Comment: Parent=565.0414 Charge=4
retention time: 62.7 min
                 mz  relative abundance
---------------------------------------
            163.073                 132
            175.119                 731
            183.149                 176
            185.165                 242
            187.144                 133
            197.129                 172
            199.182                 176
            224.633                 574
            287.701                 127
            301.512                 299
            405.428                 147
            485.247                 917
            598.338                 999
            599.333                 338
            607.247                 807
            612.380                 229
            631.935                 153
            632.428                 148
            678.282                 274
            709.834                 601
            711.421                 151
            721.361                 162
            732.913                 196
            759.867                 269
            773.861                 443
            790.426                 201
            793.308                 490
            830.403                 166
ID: (cam)-RYDDADLDRLQQILFYR - 0.55 or RYDD(cam)ADLDRLQQILFYR - 0.10 or RYD(cam)DADLDRLQQILFYR - 0.05
Neutral mass: 2256.136 Da
Explained peaks (best match): 175.119 [y1]; 485.247 [y3]; 598.338 [y4]; 607.247 [b4]; 678.282 [b5]; 709.834 [b11(2+)]; 711.421 [y5]; 732.913 [y11(2+)]; 773.861 [b12(2+)]; 790.426 [y12(2+)]; 793.308 [b6]; 830.403 [b13(2+)]

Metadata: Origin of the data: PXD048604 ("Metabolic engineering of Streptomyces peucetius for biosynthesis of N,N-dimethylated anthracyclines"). The sample derives from Streptomyces peucetius subsp. caesius. Proteins were digested with trypsin. MS instrument: Q Exactive HF | fragmentation: HCD.